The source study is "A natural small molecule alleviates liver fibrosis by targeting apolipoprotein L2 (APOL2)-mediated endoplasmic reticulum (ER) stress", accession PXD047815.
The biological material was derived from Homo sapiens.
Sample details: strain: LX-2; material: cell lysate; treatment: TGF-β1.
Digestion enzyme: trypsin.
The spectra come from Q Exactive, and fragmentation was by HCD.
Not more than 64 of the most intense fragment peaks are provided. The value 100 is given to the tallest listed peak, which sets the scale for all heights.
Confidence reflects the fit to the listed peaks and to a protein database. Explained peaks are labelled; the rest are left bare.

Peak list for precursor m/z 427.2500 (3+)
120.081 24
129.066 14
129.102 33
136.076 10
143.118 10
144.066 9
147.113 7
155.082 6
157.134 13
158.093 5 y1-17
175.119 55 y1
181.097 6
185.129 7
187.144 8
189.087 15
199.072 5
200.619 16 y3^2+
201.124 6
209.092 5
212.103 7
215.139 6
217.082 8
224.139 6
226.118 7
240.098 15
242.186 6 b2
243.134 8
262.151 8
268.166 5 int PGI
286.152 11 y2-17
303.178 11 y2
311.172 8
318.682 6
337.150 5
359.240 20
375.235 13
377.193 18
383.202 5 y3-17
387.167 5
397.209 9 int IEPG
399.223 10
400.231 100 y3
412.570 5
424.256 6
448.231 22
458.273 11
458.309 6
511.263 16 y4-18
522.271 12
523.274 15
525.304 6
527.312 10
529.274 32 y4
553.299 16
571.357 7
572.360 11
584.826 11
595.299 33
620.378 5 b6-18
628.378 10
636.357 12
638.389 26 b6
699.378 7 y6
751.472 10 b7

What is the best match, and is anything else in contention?
IKIEPGIEPQR [very high, 99%]

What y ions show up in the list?
y1, y2, y3, y4 and y6.

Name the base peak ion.
m/z 400.231 is identified as y3, representing the last 3 residues (PQR), charge 1+.

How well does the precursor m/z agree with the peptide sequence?
A theoretical m/z of 427.2505 puts the error at -1.1 ppm.

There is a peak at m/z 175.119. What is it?
m/z 175.119: y1, the last residue (R), charge 1+.